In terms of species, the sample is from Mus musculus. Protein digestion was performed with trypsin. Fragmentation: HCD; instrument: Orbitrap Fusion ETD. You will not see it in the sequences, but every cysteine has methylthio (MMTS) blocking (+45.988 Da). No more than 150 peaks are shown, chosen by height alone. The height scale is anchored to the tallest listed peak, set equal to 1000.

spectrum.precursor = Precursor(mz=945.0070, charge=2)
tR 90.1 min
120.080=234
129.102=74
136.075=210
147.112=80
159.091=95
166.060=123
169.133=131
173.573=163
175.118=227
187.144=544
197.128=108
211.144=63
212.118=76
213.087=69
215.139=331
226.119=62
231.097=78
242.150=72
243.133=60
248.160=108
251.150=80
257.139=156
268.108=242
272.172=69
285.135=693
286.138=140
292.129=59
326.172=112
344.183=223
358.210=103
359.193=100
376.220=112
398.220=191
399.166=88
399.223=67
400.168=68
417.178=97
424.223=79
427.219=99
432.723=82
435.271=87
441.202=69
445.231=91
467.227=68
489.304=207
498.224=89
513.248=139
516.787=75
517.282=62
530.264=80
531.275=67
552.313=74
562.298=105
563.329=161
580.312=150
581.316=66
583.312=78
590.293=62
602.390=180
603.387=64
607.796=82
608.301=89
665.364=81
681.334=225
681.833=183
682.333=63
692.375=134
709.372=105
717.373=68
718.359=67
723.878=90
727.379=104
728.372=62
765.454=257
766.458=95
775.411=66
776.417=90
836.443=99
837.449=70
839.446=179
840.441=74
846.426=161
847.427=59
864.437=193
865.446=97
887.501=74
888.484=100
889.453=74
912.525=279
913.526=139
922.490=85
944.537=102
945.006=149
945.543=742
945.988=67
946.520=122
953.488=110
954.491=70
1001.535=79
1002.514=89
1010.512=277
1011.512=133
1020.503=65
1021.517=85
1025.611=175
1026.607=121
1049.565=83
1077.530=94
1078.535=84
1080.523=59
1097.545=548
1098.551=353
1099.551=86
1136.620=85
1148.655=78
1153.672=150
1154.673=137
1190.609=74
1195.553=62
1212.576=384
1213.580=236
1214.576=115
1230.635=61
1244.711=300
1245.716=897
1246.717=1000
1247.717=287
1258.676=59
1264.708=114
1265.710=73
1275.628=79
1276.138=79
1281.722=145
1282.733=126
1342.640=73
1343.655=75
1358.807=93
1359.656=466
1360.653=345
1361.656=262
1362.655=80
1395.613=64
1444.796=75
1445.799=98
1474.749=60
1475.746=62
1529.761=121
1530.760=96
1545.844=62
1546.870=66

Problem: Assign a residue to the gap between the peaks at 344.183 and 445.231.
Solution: Between the peaks lies a gap of 101.048, matching threonine (T), for which the residue mass is 101.048.

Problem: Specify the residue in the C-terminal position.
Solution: Lysine, written K.

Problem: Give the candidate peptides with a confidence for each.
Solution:
#1 TLETYQQLFYLLQTK (0.99)

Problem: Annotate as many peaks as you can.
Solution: a2 = 187.14, b2 = 215.14, y7 = 912.53, y6 = 765.45, F immonium = 120.08, b3 = 344.18, Y immonium = 136.08, y4 = 489.30, y5 = 602.39, y8 = 1025.61, y9 = 1153.67, prec++ = 945.01, y10 = 1281.72, y7 isotope = 913.53, y9 isotope = 1154.67, y10 isotope = 1282.73, y8 isotope = 1026.61, y10-NH3 = 1264.71, b3-H2O = 326.17, y3 = 376.22, b2-H2O = 197.13, y2 = 248.16, y3-H2O = 358.21, y3-NH3 = 359.19, b4-H2O = 427.22, y11 isotope = 1445.80, y6 isotope = 766.46, b4 = 445.23, b5 = 608.30, y9-NH3 = 1136.62, y1 = 147.11, internal-LFY = 424.22, y11 = 1444.80, y1-H2O = 129.10, y10-NH3 isotope = 1265.71, y5 isotope = 603.39, b5-H2O = 590.29, internal-QQLF = 517.28, y12 = 1545.84

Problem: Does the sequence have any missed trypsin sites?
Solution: Count: 0.

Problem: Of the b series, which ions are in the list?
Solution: b2, b3, b4 and b5.

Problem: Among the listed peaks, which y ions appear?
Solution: y1, y2, y3, y4, y5, y6, y7, y8, y9, y10, y11 and y12.

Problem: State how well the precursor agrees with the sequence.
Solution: That is an error of +0.7 ppm, since the calculated m/z is 945.0064.